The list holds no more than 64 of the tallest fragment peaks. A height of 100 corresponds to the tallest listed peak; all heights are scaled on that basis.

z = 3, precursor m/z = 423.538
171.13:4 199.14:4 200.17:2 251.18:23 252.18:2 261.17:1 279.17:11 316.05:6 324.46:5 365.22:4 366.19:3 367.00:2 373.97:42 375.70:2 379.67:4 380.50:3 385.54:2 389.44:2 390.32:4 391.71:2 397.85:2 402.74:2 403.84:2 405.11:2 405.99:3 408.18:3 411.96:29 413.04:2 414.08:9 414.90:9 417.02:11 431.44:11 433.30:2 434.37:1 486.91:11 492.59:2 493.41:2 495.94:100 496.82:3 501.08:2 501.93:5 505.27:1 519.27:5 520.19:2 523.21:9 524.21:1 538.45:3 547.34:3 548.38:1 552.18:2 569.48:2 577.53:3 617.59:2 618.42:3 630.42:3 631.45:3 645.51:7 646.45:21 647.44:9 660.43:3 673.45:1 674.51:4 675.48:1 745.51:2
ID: DYEDVKGDTVK (prob. 0.99)
Mods: none
Chemical formula: C54H85N13O22
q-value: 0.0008
Marked peaks:
ion	m/z
a2 or y5-H2O(2+)	251.18
b2	279.17
y6(2+)	324.46
y7(2+)	373.97
b3	408.18
y8(2+)	431.44
y9-H2O(2+)	486.91
y9(2+)	495.94
y5	519.27
y5 13C	520.19
b4	523.21
b4 13C	524.21
y10(2+)	577.53

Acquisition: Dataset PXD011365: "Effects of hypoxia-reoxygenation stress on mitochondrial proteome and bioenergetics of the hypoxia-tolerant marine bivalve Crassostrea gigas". Organism(s): Magallana gigas. Conditions of this sample: material: gill mitochondria; extract: phosphoprotein-enriched mitochondrial proteins. Digest: trypsin. Expect fragment mass errors of up to 0.5 m/z.